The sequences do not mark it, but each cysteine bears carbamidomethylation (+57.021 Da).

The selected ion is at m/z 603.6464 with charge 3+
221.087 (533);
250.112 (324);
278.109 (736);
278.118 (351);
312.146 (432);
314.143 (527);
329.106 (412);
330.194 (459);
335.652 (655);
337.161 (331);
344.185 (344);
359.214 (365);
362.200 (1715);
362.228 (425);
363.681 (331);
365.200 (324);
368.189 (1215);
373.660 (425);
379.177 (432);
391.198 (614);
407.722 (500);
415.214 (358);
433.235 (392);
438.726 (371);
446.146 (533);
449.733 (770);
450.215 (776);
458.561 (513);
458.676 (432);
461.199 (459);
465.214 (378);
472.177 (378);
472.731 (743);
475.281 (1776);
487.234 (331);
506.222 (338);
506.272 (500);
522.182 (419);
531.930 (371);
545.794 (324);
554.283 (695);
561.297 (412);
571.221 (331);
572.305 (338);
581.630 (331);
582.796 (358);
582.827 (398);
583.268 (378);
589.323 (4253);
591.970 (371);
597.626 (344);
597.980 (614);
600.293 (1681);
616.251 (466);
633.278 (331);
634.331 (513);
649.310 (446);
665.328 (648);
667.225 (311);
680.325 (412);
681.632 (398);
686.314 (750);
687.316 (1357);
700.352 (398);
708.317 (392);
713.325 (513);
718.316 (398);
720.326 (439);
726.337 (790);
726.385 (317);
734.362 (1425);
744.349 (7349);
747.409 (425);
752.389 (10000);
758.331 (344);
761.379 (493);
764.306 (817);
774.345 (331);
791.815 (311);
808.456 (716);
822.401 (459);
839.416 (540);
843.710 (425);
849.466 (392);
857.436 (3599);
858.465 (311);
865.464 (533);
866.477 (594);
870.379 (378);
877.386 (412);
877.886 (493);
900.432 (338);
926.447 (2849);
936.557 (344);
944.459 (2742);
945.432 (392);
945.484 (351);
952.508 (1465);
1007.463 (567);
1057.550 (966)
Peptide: KIEDNSGLSIYNLGTGK
Estimated confidence: 50%
Also possible: KLEDNSGLSIYNLGTGK (prob. 50%)
Mass alone cannot separate the I and L versions.
Interpreted peaks for the leading candidate: 278.109 (YN internal); 335.652 (b6-NH3 2+); 344.185 (y4-H2O); 362.200 (y4); 363.681 (b7-H2O 2+); 368.189 (y7-NH3 2+); 433.235 (y8 2+); 446.146 (EDNS internal); 472.731 (b9 2+); 475.281 (y5); 572.305 (y6-NH3); 583.268 (b5-NH3); 589.323 (y6); 597.980 (p-NH3 3+); 600.293 (b5); 687.316 (b6); 726.337 (b7-H2O); 734.362 (y7-H2O); 744.349 (b7); 752.389 (y7); 839.416 (b8-H2O); 857.436 (b8); 865.464 (y8); 926.447 (b9-H2O); 944.459 (b9); 952.508 (y9); 1057.550 (b10)

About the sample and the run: Digestion enzyme: trypsin.